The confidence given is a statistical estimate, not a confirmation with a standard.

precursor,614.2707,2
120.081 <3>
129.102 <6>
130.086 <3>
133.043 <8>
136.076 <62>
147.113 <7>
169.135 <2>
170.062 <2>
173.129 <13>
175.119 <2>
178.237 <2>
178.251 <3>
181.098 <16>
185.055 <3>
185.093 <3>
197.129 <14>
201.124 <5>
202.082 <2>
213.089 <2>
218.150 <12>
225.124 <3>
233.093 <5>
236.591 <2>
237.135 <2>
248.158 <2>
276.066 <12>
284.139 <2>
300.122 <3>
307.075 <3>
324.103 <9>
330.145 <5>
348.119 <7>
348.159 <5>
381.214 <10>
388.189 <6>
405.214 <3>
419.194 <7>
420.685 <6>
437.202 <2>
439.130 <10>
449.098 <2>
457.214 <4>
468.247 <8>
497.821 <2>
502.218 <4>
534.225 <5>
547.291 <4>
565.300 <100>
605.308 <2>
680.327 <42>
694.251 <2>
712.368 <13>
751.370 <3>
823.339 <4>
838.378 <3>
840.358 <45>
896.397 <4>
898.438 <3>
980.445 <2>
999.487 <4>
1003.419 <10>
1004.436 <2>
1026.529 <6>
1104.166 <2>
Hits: {"(-17.03)-QIYC(+57.02)DPSYAK": "secure, 99%"}
Molecular formula: C55H78N12O18S
Calculated monoisotopic mass: 1226.5278 Da
Share of listed intensity explained: 75%
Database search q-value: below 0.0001
Protein match: Rab GDP dissociation inhibitor (gdi-1, Q2V4S2)
Measured neutral mass: 1226.527 Da
Order not fixed by the main ion series: Q1-I2
Peaks accounted for: 565.300 [y5]; 136.076 [imm(Y)]; 840.358 [y7]; 680.327 [y6]; 197.129 [a2]; 218.150 [y2]; 276.066 [internal C(+57.02)D]; 439.130 [internal YC(+57.02)D]; 1003.419 [y8]; 381.214 [y3]; 324.103 [internal YC(+57.02)]; 133.043 [imm(C(cam))]; 468.247 [y4]; 419.194 [internal PSYA]; 147.113 [y1]; 129.102 [y1-H2O]; 420.685 [y7++]; 388.189 [b3]; 201.124 [y2-NH3]; 348.159 [internal PSY]; 330.145 [internal PSY-H2O]; 547.291 [y5-H2O]; 502.218 [y8++]; 823.339 [y7-NH3]; 130.086 [y1-NH3]; 300.122 [internal DPS]; 225.124 [b2]; 185.093 [internal PS]; 213.089 [internal DP]

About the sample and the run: The analysed material came from Caenorhabditis elegans. Sample conditions: material: whole body; genotype: wild type; treatment: Pseudomonas lurida MYb11; time: 12 h post L4 (young adult); medium: peptone-free medium plates. Proteins were cut into peptides with trypsin. Instrument = Orbitrap Fusion Lumos; fragmentation = HCD.